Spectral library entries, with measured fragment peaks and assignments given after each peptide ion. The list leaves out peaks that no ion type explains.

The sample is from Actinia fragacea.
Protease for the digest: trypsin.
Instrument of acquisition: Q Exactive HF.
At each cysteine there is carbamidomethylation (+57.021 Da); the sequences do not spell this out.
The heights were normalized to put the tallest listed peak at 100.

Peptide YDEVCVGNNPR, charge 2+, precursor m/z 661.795
133.0430 ; intensité 22 (immonium C(cam))
136.0755 ; intensité 100 (immonium Y)
175.1185 ; intensité 61 (y1)
279.0969 ; intensité 29 (b2)
408.1390 ; intensité 28 (b3)
557.2769 ; intensité 30 (y5)
816.3742 ; intensité 48 (y7)
915.4432 ; intensité 20 (y8)
Est. probability: 0.99

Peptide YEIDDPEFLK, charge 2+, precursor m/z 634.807
120.0807 ; intensité 19 (immonium F)
129.1021 ; intensité 12 (y1-18)
136.0754 ; intensité 100 (immonium Y)
147.1124 ; intensité 17 (y1)
265.1176 ; intensité 70 (a2)
293.1123 ; intensité 47 (b2)
374.1703 ; intensité 11 (internal PEF)
407.2645 ; intensité 9 (y3)
748.3839 ; intensité 10 (y6)
863.4106 ; intensité 22 (y7)
976.4957 ; intensité 35 (y8)
1105.5438 ; intensité 9 (y9)
Est. probability: 0.99

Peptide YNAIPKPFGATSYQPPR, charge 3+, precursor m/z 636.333
120.0807 ; intensité 22 (immonium F)
136.0754 ; intensité 100 (immonium Y)
175.1186 ; intensité 15 (y1)
186.0869 ; intensité 10 (internal NA)
226.1543 ; intensité 49 (internal PK)
261.0863 ; intensité 12 (b2-17)
278.1128 ; intensité 60 (b2)
299.1706 ; intensité 7 (internal NAI)
349.1496 ; intensité 51 (b3)
369.2234 ; intensité 36 (y3)
497.2813 ; intensité 14 (y4)
598.3315 ; intensité 11 (internal PKPFGA)
610.8041 ; intensité 31 (y11^2)
660.3453 ; intensité 17 (y5)
674.8514 ; intensité 10 (y12^2)
723.3774 ; intensité 27 (y13^2)
747.3753 ; intensité 21 (y6)
848.4236 ; intensité 19 (y7)
976.4818 ; intensité 20 (y9)
1123.5520 ; intensité 9 (y10)
1220.6028 ; intensité 65 (y11)
1445.7466 ; intensité 7 (y13)
Est. probability: 0.99